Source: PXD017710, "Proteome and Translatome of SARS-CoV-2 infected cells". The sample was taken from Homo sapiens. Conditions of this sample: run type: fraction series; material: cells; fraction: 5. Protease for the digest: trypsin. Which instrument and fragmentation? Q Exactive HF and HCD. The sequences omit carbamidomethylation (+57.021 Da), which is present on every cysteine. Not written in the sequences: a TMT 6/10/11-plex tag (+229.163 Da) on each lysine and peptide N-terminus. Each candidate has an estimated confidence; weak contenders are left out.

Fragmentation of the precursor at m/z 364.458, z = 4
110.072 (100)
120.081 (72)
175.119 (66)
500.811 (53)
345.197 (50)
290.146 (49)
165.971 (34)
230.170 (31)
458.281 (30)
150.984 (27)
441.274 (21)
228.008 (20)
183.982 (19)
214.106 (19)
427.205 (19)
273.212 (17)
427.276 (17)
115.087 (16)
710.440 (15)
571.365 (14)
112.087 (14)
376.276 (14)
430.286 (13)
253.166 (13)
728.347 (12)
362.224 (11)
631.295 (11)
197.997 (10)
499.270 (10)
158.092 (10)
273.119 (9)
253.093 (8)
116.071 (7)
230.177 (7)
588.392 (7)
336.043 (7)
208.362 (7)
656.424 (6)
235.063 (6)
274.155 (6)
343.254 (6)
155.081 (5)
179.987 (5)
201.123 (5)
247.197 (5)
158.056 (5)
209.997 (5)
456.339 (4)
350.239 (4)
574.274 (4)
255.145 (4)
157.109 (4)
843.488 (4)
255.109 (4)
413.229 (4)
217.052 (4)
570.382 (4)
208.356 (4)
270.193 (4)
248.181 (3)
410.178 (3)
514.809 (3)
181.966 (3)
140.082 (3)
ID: DILRPGFHDR (0.99)
Modified residues: only the fixed ones
Elemental formula: C62[13C]4H104N19[15N]O17
Monoisotopic mass: 1453.7993 Da
Explained intensity: 61%
Backbone bonds with an ion: 9 of 9
Source protein: Son of sevenless homolog 1 (SOS1, Q07889)
Location: 301-310
Organism: Homo sapiens
Neutral mass: 1453.803 Da
Peak identities:
110.072 (100) "immonium H"
120.081 (72) "immonium F"
175.119 (66) "y1"
500.811 (53) "unknown"
345.197 (50) "b1"
290.146 (49) "y2"
165.971 (34) "unknown"
230.170 (31) "cleaved tag"
458.281 (30) "b2"
150.984 (27) "unknown"
441.274 (21) "b6 2+"
228.008 (20) "unknown"
183.982 (19) "unknown"
214.106 (19) "y3 2+"
427.205 (19) "y3"
273.212 (17) "unknown"
427.276 (17) "unknown"
115.087 (16) "unknown"
710.440 (15) "b4-NH3"
571.365 (14) "b3"
112.087 (14) "immonium R-NH3"
376.276 (14) "unknown"
430.286 (13) "a2"
253.166 (13) "unknown"
728.347 (12) "y6"
362.224 (11) "unknown"
631.295 (11) "y5"
197.997 (10) "unknown"
499.270 (10) "y8 2+"
158.092 (10) "y1-NH3"
273.119 (9) "y2-NH3"
253.093 (8) "int. HD"
116.071 (7) "unknown"
230.177 (7) "unknown"
588.392 (7) "unknown"
336.043 (7) "unknown"
208.362 (7) "unknown"
656.424 (6) "unknown"
235.063 (6) "unknown"
274.155 (6) "unknown"
343.254 (6) "unknown"
155.081 (5) "int. PG"
179.987 (5) "unknown"
201.123 (5) "unknown"
247.197 (5) "unknown"
158.056 (5) "unknown"
209.997 (5) "unknown"
456.339 (4) "unknown"
350.239 (4) "unknown"
574.274 (4) "y4"
255.145 (4) "unknown"
157.109 (4) "y1-H2O"
843.488 (4) "unknown"
255.109 (4) "unknown"
413.229 (4) "unknown"
217.052 (4) "unknown"
570.382 (4) "unknown"
208.356 (4) "unknown"
270.193 (4) "int. LR"
248.181 (3) "unknown"
410.178 (3) "y3-NH3"
514.809 (3) "b7 2+"
181.966 (3) "unknown"
140.082 (3) "unknown"